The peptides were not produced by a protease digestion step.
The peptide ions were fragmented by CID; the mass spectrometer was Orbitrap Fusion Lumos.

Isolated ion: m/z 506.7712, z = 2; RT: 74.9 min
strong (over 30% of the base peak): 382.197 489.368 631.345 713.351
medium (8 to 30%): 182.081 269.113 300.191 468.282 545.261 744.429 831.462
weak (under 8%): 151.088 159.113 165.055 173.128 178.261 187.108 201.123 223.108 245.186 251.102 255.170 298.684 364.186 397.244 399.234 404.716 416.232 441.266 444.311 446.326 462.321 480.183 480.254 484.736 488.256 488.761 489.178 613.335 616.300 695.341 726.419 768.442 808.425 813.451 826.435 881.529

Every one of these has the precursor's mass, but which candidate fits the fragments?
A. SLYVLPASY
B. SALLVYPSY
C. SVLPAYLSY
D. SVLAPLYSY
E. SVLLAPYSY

Option: C; peptide: SVLPAYLSY.

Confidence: 99%
Peak annotations: y1 +Y (182.081), y2 +S (269.113), y3 +L (382.197), y4 +Y (545.261), y5 +A (616.300), y6 +P (713.351), y7 +L (826.435), b2 +SV (187.108), b3 +L (300.191), b4 +P (397.244), b5 +A (468.282), b6 +Y (631.345), b7 +L (744.429), b8 +S (831.462), y2-H2O (251.102), y3-H2O (364.186), y6-H2O (695.341), y7-H2O (808.425), b6-H2O (613.335), b7-H2O (726.419), b8-H2O (813.451), a2 (159.113), internal LS-CO (173.128), internal LS (201.123)